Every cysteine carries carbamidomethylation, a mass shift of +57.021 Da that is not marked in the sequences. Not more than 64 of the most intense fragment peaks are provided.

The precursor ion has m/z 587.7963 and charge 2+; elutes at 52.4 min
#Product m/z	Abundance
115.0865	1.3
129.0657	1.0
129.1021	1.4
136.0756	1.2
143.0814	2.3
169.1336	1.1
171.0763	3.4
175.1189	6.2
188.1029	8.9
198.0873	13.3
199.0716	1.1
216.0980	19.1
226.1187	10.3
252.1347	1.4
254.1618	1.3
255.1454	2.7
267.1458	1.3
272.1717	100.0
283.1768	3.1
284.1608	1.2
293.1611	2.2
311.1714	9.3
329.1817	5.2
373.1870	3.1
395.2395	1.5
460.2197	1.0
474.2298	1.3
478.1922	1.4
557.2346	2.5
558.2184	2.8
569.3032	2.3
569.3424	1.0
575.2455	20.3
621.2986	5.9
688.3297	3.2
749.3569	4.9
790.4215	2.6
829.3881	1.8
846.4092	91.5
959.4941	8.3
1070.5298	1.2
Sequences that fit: {"NTLPQFSDPR": "confident"}
Molecular formula: C51H79N15O17
Theoretical neutral mass: 1173.5778 Da
Precursor mass error: +0.2 ppm
Share of listed intensity explained: 89%
Backbone bonds with an ion: 7 of 9
Neutral mass: 1173.578 Da
Termini: one end was not made by the enzyme
Interpreted peaks:
  175.1189 y1
  272.1717 y2
  474.2298 y4
  621.2986 y5
  749.3569 y6
  846.4092 y7
  959.4941 y8
  216.0980 b2
  329.1817 b3
  254.1618 y2-H2O
  255.1454 y2-NH3
  829.3881 y7-NH3
  198.0873 b2-H2O
  199.0716 b2-NH3
  311.1714 b3-H2O
  188.1029 a2
  226.1187 int PQ
  373.1870 int PQF
  460.2197 int PQFS
  478.1922 int QFSD
  575.2455 int PQFSD

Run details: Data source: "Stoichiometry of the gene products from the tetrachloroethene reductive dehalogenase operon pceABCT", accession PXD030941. The digest was prepared with trypsin. For these measurements the instrument was Orbitrap Exploris 480.